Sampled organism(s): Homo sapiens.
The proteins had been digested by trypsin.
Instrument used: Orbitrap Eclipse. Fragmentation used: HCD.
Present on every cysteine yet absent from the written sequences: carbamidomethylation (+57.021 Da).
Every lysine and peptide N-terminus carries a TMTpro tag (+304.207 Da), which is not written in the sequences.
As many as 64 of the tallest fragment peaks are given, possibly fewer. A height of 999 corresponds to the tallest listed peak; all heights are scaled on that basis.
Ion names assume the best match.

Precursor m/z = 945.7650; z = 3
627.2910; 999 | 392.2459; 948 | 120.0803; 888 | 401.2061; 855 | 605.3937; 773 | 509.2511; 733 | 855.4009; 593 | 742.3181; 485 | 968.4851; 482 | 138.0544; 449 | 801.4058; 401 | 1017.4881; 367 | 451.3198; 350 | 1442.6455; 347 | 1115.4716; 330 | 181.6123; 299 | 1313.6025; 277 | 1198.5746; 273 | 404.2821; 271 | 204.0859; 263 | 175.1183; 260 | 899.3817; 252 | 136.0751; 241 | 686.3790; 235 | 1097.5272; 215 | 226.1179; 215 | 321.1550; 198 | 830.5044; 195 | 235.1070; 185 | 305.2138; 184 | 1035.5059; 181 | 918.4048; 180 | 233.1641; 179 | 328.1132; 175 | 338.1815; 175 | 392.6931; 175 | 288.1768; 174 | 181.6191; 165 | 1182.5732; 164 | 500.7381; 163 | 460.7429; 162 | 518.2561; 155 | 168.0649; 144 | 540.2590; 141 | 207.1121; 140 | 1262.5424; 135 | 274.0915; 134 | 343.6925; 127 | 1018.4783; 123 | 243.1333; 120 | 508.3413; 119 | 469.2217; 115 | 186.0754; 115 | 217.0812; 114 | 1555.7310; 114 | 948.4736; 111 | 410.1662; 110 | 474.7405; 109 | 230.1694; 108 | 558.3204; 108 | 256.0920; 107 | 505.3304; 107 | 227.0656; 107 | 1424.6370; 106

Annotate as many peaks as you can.
- 175.1183: y1 +R
- 338.1815: y2 +Y
- 469.2217: y3 +M
- 540.2590: y4 +A
- 627.2910: y5 +S
- 742.3181: y6 +D
- 855.4009: y7 +L
- 968.4851: y8 +I
- 1097.5272: y9 +E
- 1198.5746: y10 +T
- 1313.6025: y11 +D
- 1442.6455: y12 +E
- 1555.7310: y13 +I
- 392.2459: b1 +S
- 899.3817: b5
- 321.1550: y2-NH3
- 1424.6370: y12-H2O
- 558.3204: b3-H3PO4
- 686.3790: b4-H3PO4
- 801.4058: b5-H3PO4
- 948.4736: b6-H3PO4
- 1035.5059: b7-H3PO4
- 1115.4716: b7-H2O
- 1182.5732: b8-H3PO4
- 1262.5424: b8-H2O
- 207.1121: int FS-CO
- 217.0812: int DT
- 235.1070: int FS
- 243.1333: int IE
- 120.0803: imm F
- 136.0751: imm Y
- 305.2138: tag ion

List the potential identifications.
1) SPS[Phospho]QDFSFIEDTEILDSAMYR (95%)

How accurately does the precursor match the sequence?
Theoretical m/z 945.7634; mass error +1.7 ppm.

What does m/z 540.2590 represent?
m/z 540.2590, ion y4, the last 4 residues (AMYR), charge 1+.